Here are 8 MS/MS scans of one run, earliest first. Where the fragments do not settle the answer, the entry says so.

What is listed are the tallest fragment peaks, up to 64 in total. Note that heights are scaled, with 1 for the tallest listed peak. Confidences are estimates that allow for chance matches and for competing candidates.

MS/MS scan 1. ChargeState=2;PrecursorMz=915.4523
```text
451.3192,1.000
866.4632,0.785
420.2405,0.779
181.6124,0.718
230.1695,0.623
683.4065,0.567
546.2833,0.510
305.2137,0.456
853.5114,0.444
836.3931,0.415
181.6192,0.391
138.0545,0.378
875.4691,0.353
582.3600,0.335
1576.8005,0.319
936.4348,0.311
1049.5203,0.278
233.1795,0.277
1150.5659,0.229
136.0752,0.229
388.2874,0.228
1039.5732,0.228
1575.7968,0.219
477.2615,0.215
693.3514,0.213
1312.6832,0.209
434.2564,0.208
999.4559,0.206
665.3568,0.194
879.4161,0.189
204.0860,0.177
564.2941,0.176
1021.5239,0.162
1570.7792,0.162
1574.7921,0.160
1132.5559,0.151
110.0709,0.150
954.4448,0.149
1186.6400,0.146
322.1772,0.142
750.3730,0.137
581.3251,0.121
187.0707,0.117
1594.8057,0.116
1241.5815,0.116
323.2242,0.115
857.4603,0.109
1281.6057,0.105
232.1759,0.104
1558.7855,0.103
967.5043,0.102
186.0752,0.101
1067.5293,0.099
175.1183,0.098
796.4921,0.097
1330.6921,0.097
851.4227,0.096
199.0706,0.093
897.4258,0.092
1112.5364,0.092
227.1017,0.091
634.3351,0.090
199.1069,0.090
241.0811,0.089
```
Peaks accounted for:
451.3192 y1
866.4632 precursor-H3PO4 2+
420.2405 b1
683.4065 y3
546.2833 b3-H3PO4
305.2137 cleaved tag
853.5114 y5
582.3600 y2
936.4348 b7-H3PO4
1049.5203 b8-H3PO4
1150.5659 b9-H3PO4
1039.5732 y7
477.2615 b2
693.3514 b4-H3PO4
1312.6832 y10-H3PO4
879.4161 b6-H3PO4
1186.6400 y8
750.3730 b5-H3PO4
187.0707 int GE
1281.6057 b10-H3PO4
796.4921 y4
First choice: [+304.2071]-DGS[+79.9663]FGEGLTMK[+304.2071], almost certain, 99%
Elemental formula: C64[13C]14H127N14[15N]4O27PS; Bonds covered: 9 of 10; Protein match: Tetratricopeptide repeat protein 7A (TTC7A, Q9ULT0); Organism: Homo sapiens; Stretches of unproven order: G5-E6

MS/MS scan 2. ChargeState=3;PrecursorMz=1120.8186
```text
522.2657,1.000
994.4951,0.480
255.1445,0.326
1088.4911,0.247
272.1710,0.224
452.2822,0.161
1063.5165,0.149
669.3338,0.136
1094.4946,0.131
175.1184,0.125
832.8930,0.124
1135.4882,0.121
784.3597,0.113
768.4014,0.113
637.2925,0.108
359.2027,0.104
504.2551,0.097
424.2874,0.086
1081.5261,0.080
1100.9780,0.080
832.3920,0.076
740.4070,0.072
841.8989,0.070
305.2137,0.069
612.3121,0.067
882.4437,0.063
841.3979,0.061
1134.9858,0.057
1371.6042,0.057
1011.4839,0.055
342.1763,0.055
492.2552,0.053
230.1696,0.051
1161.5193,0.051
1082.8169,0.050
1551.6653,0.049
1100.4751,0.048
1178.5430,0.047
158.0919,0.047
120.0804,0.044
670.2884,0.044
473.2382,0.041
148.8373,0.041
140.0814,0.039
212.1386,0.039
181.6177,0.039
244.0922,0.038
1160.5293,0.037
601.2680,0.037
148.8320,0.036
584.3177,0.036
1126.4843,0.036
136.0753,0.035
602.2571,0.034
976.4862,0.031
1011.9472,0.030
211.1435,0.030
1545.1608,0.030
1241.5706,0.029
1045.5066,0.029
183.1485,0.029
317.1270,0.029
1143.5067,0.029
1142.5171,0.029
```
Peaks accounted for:
522.2657 y4
994.4951 y8
255.1445 y2-NH3
272.1710 y2
452.2822 b1
1063.5165 y9-H3PO4
669.3338 b3
175.1184 y1
832.8930 y14-H3PO4 2+ 13C
1135.4882 b17-H3PO4 2+ 13C
784.3597 y6
768.4014 b4
637.2925 y5
359.2027 y3
504.2551 y4-H2O
424.2874 a1
1100.9780 b16 2+ 13C
832.3920 y14-H3PO4 2+
740.4070 a4
305.2137 cleaved tag
612.3121 b2
882.4437 b5
1134.9858 b17-H3PO4 2+
1011.4839 b6
342.1763 y3-NH3
1100.4751 b16 2+
1178.5430 y10-H3PO4
158.0919 y1-NH3
120.0804 Imm-F
473.2382 int PIFD
244.0922 int NE
584.3177 a2
1126.4843 y19-H3PO4 2+
136.0753 Imm-Y
976.4862 y8-H2O
211.1435 int PI
1241.5706 b8
183.1485 int PI-CO
317.1270 int C[+57.0215]GV
First choice: [+304.2071]-FC[+57.0215]GVNETENEDNTNRDS[+79.9663]PIFDYSPR, almost certain, 98%
Elemental formula: C132[13C]7H208N37[15N]2O54PS; Bonds covered: 15 of 24; Protein match: Dystonin (DST, Q03001); Organism: Homo sapiens; Stretches of unproven order: T7-E8, N9-D16, P18-I19

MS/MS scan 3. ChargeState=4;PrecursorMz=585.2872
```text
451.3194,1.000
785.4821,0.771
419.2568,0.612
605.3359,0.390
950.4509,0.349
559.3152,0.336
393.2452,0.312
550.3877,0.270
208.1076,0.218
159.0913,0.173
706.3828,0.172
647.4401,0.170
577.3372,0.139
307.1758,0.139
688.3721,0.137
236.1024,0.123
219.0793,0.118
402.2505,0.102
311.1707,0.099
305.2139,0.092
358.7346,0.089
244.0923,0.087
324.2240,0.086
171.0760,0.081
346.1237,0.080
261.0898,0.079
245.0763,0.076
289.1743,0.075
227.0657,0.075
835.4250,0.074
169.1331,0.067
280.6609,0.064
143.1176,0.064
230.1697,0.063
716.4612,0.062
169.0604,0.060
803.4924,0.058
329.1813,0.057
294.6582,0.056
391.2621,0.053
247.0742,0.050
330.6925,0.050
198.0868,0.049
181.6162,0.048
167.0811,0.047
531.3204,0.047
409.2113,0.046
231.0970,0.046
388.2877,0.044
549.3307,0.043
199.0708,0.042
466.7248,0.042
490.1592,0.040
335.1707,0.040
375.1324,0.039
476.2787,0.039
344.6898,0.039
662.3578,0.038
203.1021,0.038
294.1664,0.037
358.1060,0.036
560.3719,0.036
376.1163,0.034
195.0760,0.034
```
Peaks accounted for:
451.3194 y1
419.2568 b1
605.3359 b2
950.4509 b5
550.3877 y2
159.0913 Imm-W
706.3828 b3
647.4401 y3
577.3372 a2
688.3721 b3-H2O
219.0793 int DM-CO
402.2505 y5-H3PO4 2+
305.2139 cleaved tag
358.7346 y4-H3PO4 2+
244.0923 int EGG
324.2240 y3 2+
346.1237 int TED
261.0898 int ME
245.0763 int ED
227.0657 int ED-H2O
835.4250 b4
716.4612 y4-H3PO4
803.4924 y5-H3PO4
391.2621 a1
247.0742 int DM
231.0970 int TE
375.1324 int MEGG
203.1021 int TE-CO
358.1060 int EDM-H2O
376.1163 int EDM
First choice: [+304.2071]-NWTEDMEGGISS[+79.9663]PVK[+304.2071], almost certain, 98%
Elemental formula: C86[13C]14H159N20[15N]4O35PS; Bonds covered: 8 of 14; Protein match: Nuclear factor 1 C-type (NFIC, P08651); Organism: Homo sapiens; Stretches of unproven order: M6-S12

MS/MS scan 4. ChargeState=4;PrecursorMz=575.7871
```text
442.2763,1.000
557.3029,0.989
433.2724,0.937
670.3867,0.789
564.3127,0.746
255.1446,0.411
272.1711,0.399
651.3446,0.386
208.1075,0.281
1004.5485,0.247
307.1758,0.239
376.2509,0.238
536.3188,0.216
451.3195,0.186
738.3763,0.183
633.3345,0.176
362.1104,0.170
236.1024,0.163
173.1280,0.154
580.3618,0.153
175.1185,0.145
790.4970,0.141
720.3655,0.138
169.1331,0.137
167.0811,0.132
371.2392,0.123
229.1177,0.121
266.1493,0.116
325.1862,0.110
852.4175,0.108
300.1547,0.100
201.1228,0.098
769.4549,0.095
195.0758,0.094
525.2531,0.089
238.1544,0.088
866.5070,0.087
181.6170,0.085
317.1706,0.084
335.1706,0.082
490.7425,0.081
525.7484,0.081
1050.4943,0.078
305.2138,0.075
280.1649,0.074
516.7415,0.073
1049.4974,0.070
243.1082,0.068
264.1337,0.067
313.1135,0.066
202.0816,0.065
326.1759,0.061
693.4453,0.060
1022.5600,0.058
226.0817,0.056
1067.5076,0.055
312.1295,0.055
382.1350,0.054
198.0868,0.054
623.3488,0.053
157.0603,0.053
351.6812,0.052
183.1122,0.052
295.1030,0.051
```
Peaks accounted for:
442.2763 y4
557.3029 y5
433.2724 b2
670.3867 y6
564.3127 b3
255.1446 y2-NH3
272.1711 y2
651.3446 b4
376.2509 b1
536.3188 a3
738.3763 b5
633.3345 b4-H2O
173.1280 int SI-CO
175.1185 y1
720.3655 b5-H2O
371.2392 y3
229.1177 int LD
852.4175 b6
300.1547 int LDA
201.1228 int SI
769.4549 y7
866.5070 y8
1050.4943 b8-H2O 13C
305.2138 cleaved tag
1049.4974 b8-H2O
243.1082 int NQ
202.0816 int SN
1022.5600 y10-H3PO4
1067.5076 b8
623.3488 a4
183.1122 int SI-H2O
First choice: [+304.2071]-AGMSSNQSISS[+79.9663]PVLDAVPR, about even, 60% / [+304.2071]-AGMSSNQSIS[+79.9663]SPVLDAVPR, less likely, 30% / [+304.2071]-AGMSSNQS[+79.9663]ISSPVLDAVPR, less likely, 10%
The peaks do not settle the modification site.
Protein match: Serine/arginine repetitive matrix protein 2 (SRRM2, Q9UQ35); Organism: Homo sapiens

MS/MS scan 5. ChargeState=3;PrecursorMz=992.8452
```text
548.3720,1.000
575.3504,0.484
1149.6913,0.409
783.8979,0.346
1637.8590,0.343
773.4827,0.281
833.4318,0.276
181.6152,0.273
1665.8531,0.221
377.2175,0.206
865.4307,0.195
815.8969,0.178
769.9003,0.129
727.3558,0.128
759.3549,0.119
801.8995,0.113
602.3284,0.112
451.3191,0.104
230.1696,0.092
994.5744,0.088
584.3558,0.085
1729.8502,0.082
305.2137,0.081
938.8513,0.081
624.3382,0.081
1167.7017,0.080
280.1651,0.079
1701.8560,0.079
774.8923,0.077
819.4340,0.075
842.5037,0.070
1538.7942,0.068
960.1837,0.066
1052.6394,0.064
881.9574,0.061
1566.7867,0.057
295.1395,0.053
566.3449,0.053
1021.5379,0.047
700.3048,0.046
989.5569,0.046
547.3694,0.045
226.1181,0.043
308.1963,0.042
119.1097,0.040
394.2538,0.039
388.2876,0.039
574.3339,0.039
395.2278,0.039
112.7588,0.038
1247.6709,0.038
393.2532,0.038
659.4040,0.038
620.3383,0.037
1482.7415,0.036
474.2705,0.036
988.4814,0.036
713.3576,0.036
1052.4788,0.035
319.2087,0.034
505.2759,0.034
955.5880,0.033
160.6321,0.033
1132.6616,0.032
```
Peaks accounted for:
548.3720 y2
575.3504 y8-H3PO4 2+
1149.6913 y8-H3PO4
773.4827 y4
1665.8531 b12-CH4SO
865.4307 b12 2+
815.8969 b11 2+
759.3549 b10 2+
451.3191 y1
1729.8502 b12
305.2137 cleaved tag
624.3382 y8 2+
1701.8560 a12
842.5037 y5-H3PO4
960.1837 precursor-H3PO4 3+
1052.6394 y7-H3PO4
1566.7867 b11-CH4SO
700.3048 int PPLS[+79.9663]PQ
226.1181 int PQ
308.1963 int PPL
1247.6709 y8
659.4040 y3-NH3
1052.4788 b6-NH3
955.5880 y6-H3PO4
First choice: [+304.2071]-M[+15.9949]ESMNRPYTSLVPPLS[+79.9663]PQPK[+304.2071], about even, 60% / [+304.2071]-MESM[+15.9949]NRPYTSLVPPLS[+79.9663]PQPK[+304.2071], less likely, 30%
The peaks do not settle the modification site.
Protein match: Ras-associated and pleckstrin homology domains-containing protein 1 (RAPH1, Q70E73); Organism: Homo sapiens

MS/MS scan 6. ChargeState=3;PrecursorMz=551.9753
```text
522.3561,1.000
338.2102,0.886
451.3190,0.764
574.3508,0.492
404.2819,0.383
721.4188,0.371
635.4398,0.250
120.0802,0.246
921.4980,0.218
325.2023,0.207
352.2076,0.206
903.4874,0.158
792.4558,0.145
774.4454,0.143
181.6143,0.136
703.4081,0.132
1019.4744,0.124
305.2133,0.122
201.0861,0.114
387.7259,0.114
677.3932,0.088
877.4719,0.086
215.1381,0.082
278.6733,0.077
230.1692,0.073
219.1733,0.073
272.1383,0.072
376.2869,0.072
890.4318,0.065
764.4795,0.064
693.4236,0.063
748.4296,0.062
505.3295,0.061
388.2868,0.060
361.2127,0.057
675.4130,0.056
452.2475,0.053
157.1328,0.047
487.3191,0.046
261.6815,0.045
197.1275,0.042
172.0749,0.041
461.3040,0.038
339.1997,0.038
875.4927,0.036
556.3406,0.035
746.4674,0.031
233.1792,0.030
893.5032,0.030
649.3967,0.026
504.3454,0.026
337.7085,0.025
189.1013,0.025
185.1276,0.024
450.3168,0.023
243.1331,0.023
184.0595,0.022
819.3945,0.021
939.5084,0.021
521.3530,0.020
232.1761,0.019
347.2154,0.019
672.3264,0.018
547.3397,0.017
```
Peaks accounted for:
522.3561 y2
451.3190 y1
574.3508 b3-H3PO4
404.2819 b1
721.4188 b4-H3PO4
635.4398 y3
120.0802 Imm-F
921.4980 b6-H3PO4
792.4558 b5-H3PO4
1019.4744 b6
305.2133 cleaved tag
201.0861 int AE
215.1381 int EL-CO
376.2869 a1
890.4318 b5
764.4795 y4
505.3295 b2
157.1328 int LA-CO
487.3191 b2-H2O
261.6815 y2 2+
746.4674 y4-H2O
504.3454 y2-H2O
185.1276 int LA
243.1331 int EL
819.3945 b4
672.3264 b3
First choice: [+304.2071]-VTS[+79.9663]FAELAK[+304.2071], highly likely, 95%
Elemental formula: C60[13C]14H123N12[15N]4O23P; Bonds covered: 8 of 8; Protein match: AP-4 complex accessory subunit RUSC2 (RUSC2, Q8N2Y8); Organism: Homo sapiens; Stretches of unproven order: none

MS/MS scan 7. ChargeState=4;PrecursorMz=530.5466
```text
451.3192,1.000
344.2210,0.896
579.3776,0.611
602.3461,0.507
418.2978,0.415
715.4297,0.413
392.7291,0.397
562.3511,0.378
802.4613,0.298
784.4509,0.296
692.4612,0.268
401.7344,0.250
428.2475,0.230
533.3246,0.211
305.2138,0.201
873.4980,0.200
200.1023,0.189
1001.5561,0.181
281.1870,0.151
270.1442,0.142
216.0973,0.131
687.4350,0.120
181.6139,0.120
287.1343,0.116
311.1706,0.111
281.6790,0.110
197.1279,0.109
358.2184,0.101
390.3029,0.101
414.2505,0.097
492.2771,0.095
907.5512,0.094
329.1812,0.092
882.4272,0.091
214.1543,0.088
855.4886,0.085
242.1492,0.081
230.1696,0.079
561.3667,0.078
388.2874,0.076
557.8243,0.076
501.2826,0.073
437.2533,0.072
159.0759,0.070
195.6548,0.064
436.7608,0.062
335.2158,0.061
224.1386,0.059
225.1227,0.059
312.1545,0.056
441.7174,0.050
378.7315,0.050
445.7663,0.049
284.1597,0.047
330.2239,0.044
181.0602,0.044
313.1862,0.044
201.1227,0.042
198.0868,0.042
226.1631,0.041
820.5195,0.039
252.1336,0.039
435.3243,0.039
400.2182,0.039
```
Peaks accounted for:
451.3192 y1
579.3776 y2
602.3461 b3-H3PO4
418.2978 b1
715.4297 b4-H3PO4
562.3511 y2-NH3
802.4613 b5-H3PO4
692.4612 y3
533.3246 b2
305.2138 cleaved tag
873.4980 b6-H3PO4
200.1023 int AQ
1001.5561 b7-H3PO4
216.0973 int SQ
287.1343 int SAQ
311.1706 int QLS-H2O
281.6790 y2-NH3 2+
390.3029 a1
907.5512 y5
329.1812 int QLS
882.4272 b5-H2O
214.1543 int QL-CO
242.1492 int QL
561.3667 y2-H2O
159.0759 int SA
445.7663 y5-NH3 2+
313.1862 int AQL
201.1227 int LS
198.0868 int SQ-H2O
226.1631 y1 2+
820.5195 y4
400.2182 int LSAQ
First choice: [+304.2071]-IDS[+79.9663]LSAQLSQLQK[+304.2071], almost certain, 99%
Elemental formula: C77[13C]14H158N19[15N]4O31P; Bonds covered: 7 of 12; Protein match: Prelamin-A/C (LMNA, P02545); Organism: Homo sapiens; Stretches of unproven order: S3-L8

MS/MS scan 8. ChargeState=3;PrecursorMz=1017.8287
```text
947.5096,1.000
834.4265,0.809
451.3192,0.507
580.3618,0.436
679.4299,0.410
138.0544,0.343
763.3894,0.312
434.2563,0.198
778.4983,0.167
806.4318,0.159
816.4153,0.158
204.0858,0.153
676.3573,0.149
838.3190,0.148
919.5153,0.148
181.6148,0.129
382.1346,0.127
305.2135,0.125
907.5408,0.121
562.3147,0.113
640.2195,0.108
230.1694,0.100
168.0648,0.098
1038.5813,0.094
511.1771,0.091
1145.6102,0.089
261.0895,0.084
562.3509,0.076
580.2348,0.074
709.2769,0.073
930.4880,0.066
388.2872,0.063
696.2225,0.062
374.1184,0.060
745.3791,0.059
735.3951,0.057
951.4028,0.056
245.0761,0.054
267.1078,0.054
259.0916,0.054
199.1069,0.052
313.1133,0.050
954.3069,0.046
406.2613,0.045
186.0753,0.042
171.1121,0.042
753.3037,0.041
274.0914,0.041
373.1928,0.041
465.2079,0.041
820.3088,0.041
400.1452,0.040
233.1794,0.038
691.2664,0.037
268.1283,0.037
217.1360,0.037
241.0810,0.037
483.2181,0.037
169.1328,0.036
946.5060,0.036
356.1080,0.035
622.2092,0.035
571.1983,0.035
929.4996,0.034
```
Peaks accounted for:
947.5096 b6
834.4265 b5
451.3192 y1
580.3618 y2
679.4299 y3
763.3894 b4
434.2563 b1
778.4983 y4
806.4318 a5
816.4153 b5-H2O
676.3573 b3
919.5153 a6
305.2135 cleaved tag
907.5408 y5
562.3147 b2
1038.5813 y6
1145.6102 b8
261.0895 int ME
562.3509 y2-H2O
930.4880 b6-NH3
696.2225 int PTSS[+79.9663]QD
374.1184 int DEE
745.3791 b4-H2O
735.3951 a4
245.0761 int DE
259.0916 int EE
199.1069 int PT
406.2613 a1
171.1121 int PT-CO
241.0810 int EE-H2O
356.1080 int DEE-H2O
929.4996 b6-H2O
First choice: [+304.2071]-EQNSALPTSS[+79.9663]QDEELMEVVEK[+304.2071], about even, 50% / [+304.2071]-EQNSALPTS[+79.9663]SQDEELMEVVEK[+304.2071], about even, 45%
The peaks do not settle the modification site.
Protein match: Serine/arginine repetitive matrix protein 2 (SRRM2, Q9UQ35); Organism: Homo sapiens

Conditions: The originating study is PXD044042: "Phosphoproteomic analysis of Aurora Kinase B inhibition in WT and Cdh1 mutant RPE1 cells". The sample originates from Homo sapiens. Recorded for this sample: strain: RPE1; material: cells; tmt mix: wild type and Cdh1 mutant, barasertib and untreated. The proteins had been digested by trypsin. Peptides were fragmented with HCD and the spectra were recorded on Orbitrap Eclipse.